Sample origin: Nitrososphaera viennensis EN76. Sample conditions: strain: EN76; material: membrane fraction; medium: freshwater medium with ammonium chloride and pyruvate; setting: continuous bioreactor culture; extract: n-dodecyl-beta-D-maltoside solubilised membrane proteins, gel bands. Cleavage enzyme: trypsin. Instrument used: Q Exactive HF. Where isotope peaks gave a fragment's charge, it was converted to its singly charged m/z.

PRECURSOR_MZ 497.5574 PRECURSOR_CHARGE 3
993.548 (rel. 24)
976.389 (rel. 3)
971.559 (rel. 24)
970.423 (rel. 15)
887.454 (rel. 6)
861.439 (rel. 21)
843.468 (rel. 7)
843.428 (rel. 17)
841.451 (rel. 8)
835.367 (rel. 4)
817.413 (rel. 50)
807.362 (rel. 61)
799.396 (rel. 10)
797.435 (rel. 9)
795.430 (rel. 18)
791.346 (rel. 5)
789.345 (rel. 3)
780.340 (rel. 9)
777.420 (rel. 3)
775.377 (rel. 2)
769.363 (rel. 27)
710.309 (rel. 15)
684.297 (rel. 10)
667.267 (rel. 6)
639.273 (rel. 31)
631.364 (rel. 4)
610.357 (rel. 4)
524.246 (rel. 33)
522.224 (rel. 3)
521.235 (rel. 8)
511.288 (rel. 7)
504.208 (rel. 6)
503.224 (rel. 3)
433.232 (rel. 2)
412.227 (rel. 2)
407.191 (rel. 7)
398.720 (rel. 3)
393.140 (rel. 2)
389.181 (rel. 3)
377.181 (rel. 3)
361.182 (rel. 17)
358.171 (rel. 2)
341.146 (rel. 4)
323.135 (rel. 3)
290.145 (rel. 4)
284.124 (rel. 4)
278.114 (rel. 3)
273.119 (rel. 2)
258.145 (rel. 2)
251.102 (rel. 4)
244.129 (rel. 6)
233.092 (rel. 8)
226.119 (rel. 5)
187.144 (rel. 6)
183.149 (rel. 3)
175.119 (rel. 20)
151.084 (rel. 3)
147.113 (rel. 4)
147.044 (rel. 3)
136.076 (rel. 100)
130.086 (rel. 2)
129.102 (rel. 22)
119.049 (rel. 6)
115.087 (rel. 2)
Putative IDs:
- YNDKYPADYADR [near certain, 99%]
Mods: none; Theoretical neutral mass: 1489.6474 Da; Matched intensity: 51%; Backbone bonds with an ion: 10 of 11; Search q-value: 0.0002; Neutral mass: 1489.650 Da; Residues whose order the peaks leave open: Y1-N2
What each peak is: 175.12 -> y1, 290.15 -> y2, 361.18 -> y3, 524.25 -> y4, 639.27 -> y5, 710.31 -> y6, 807.36 -> y7, 970.42 -> y8, 278.11 -> b2, 393.14 -> b3, 521.24 -> b4, 684.30 -> b5, 273.12 -> y2-NH3, 789.35 -> y7-H2O, 503.22 -> b4-H2O, 504.21 -> b4-NH3, 667.27 -> b5-NH3, 835.37 -> b7-NH3, 244.13 -> internal DK, 284.12 -> internal PAD, 358.17 -> internal NDK, 407.19 -> internal DKY, 136.08 -> imm(Y)